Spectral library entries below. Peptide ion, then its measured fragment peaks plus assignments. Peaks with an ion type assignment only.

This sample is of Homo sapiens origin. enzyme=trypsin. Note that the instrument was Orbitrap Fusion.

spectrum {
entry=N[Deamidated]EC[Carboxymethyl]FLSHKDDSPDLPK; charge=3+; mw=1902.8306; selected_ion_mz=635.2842
217.081 <45> "a2"
225.098 <4> "int SH"
226.155 <10> "y2-H2O"
228.049 <4> "b2-NH3"
244.165 <48> "y2"
245.076 <37> "b2"
266.162 <3> "int HK"
281.095 <4> "int C[Carboxymethyl]F-CO"
309.089 <3> "int C[Carboxymethyl]F"
357.249 <18> "y3"
378.097 <4> "a3"
406.092 <14> "b3"
507.758 <5> "y9^2"
525.165 <3> "a4"
553.158 <3> "b4"
553.928 <8> "y14^3"
567.230 <3> "b9^2"
569.328 <10> "y5"
576.288 <16> "y10^2"
610.797 <3> "y11-H2O^2"
619.804 <29> "y11^2"
624.743 <5> "b10^2"
629.279 <9> "precursor-H2O^3"
656.361 <14> "y6"
676.347 <32> "y12^2"
708.278 <3> "b12-NH3^2"
716.787 <3> "b12^2"
749.880 <34> "y13^2"
765.293 <3> "b13-H2O^2"
821.377 <8> "y14-H2O^2"
830.387 <100> "y14^2"
886.411 <17> "y8"
894.905 <9> "y15^2"
1014.508 <16> "y9"
1151.560 <4> "y10"
1238.604 <3> "y11"
}
Confidence in the match: 98%